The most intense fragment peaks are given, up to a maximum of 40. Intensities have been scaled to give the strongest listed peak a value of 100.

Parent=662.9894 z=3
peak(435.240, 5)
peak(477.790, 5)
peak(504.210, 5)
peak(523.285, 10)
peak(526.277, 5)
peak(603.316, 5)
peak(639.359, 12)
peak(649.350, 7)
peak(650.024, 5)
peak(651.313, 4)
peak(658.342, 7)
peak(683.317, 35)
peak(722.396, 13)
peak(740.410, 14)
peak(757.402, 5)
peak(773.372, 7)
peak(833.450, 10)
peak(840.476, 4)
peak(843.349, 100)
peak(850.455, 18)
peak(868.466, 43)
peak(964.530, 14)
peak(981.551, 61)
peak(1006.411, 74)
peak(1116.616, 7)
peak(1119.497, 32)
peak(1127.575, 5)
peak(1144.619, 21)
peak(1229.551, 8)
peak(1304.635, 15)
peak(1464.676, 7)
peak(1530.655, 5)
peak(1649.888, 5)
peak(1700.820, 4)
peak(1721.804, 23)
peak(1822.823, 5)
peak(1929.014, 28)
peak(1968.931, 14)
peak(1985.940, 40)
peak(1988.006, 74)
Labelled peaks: y4 = 523.29 | y5 = 683.32 | y6 = 843.35 | y7 = 1006.41 | y8 = 1119.50 | y13 = 1721.80 | b4 = 526.28 | b5 = 639.36 | b6 = 740.41 | b7 = 868.47 | b8 = 981.55 | b9 = 1144.62 | b10 = 1304.64 | b11 = 1464.68 | y9-H2O = 1229.55 | b6-H2O = 722.40 | b7-H2O = 850.46 | b8-NH3 = 964.53 | a7 = 840.48 | a9 = 1116.62 | int. PYLTQ = 603.32
Peptide matches:
  KHPYLTQLYC(cam)C(cam)FQTK (confidence 99%)
PTMs: carbamidomethylation on C10 and carbamidomethylation on C11; Chemical formula: C90H135N23O24S2; Theoretical neutral mass: 1985.9492 Da; Precursor error: -1.4 ppm; Matched intensity: 68%; Bonds covered: 9 of 14; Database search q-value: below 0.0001; Protein's organism: Mus musculus; Order not shown by the fragments: K1-H2, P3-Y4, F12-K15

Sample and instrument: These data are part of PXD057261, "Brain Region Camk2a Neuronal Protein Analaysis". The sample originates from Mus musculus. Experimental condition: extract: BONCAT-labelled protein enrichment (DBCO beads). Proteins were subjected to digestion with trypsin. For these measurements the instrument was timsTOF Pro.